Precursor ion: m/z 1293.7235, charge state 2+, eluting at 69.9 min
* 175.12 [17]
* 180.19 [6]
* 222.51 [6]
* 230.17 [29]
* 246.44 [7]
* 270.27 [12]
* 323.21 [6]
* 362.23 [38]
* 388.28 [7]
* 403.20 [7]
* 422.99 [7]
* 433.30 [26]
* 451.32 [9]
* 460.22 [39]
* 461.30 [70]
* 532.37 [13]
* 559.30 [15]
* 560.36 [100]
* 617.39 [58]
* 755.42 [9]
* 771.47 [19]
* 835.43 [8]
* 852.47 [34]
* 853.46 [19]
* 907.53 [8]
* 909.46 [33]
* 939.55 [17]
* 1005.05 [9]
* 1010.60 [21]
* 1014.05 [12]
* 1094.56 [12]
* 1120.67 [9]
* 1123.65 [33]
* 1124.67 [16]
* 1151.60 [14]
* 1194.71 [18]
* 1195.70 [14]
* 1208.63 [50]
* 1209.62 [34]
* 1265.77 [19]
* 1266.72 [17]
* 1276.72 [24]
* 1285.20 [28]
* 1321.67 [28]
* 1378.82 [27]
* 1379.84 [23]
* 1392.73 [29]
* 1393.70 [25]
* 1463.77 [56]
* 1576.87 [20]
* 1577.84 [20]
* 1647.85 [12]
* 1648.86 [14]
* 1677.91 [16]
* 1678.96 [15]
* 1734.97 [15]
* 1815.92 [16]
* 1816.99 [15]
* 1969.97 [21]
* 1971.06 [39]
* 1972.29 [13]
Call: [TMTpro]-GVVGPGPAAIAALGGGGAGPPVVGGGGGR [very likely]
Calculated monoisotopic mass: 2585.4363 Da
Explained intensity: 60%
Organism: Homo sapiens
Peak assignments:
y1: 175.12
y5: 403.20
y6: 460.22
y7: 559.30
y9: 755.42
y10: 852.47
y14: 1094.56
y15: 1151.60
y16: 1208.63
y17: 1321.67
y18: 1392.73
y19: 1463.77
y20: 1576.87
y26²⁺: 1014.05
b1: 362.23
b2: 461.30
b3: 560.36
b4: 617.39
b6: 771.47
b8: 939.55
b9: 1010.60
b11: 1194.71
b12: 1265.77
b13: 1378.82
b19: 1734.97
y10-NH3: 835.43
a2: 433.30
a3: 532.37
precursor-NH3²⁺: 1285.20

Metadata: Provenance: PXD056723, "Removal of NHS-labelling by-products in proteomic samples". Species in the dataset: Homo sapiens and Bos taurus. The sample: strain: Expi293; material: cell line tryptic peptides; treatment: Tris quench. The enzyme used for digestion was trypsin. Which instrument and fragmentation? Orbitrap Ascend and HCD.